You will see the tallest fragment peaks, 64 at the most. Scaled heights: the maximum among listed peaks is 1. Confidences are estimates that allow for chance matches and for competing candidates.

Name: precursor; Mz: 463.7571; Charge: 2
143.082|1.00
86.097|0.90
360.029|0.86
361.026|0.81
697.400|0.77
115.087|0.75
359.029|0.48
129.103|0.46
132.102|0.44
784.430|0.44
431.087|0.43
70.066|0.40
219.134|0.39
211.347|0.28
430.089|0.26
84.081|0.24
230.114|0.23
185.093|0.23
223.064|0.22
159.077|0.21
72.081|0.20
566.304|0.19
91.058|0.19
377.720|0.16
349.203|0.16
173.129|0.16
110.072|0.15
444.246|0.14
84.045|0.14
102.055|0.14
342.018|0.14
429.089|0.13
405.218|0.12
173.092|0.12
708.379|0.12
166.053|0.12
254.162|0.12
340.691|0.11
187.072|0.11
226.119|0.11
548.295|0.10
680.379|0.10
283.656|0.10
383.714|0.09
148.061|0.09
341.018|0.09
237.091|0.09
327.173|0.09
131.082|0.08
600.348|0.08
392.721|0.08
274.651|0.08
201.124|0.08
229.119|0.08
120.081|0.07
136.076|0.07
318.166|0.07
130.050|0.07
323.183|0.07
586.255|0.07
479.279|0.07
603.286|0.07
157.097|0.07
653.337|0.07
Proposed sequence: AASPRPQSL, confident, 99%
Modified residues: none; Molecular formula: C39H67N13O13; Error: +1.6 ppm; Intensity explained: 51%; Backbone bonds with an ion: 6 of 8; Protein match: Histone-lysine N-methyltransferase, H3 lysine-36 specific (NSD1, Q96L73); Species: Homo sapiens; Neutral mass: 925.500 Da
Peak assignments: 70.066 -> imm. P; 84.045 -> imm. Q-NH3; 86.097 -> imm. L/I; 115.087 -> a2; 131.082 -> internal AS-CO; 132.102 -> y1; 143.082 -> b2; 157.097 -> internal SP-CO; 159.077 -> internal AS; 185.093 -> internal SP; 201.124 -> y2-H2O; 219.134 -> y2; 226.119 -> internal PQ; 230.114 -> b3; 254.162 -> internal PR; 340.691 -> y6-NH3++; 349.203 -> y6++; 383.714 -> y7-H2O++; 392.721 -> y7++; 444.246 -> y4; 566.304 -> internal PRPQS; 600.348 -> y5; 680.379 -> y6-NH3; 697.400 -> y6; 708.379 -> b7; 784.430 -> y7

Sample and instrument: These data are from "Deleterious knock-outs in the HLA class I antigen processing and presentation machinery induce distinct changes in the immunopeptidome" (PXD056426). Taxonomy: Homo sapiens. Sample conditions: strain: HAP1; material: cultured cells; extract: HLA class I immunopeptides (W6/32 immunoprecipitation). There was no protease digestion in this experiment. Which instrument and fragmentation? Q Exactive HF and HCD.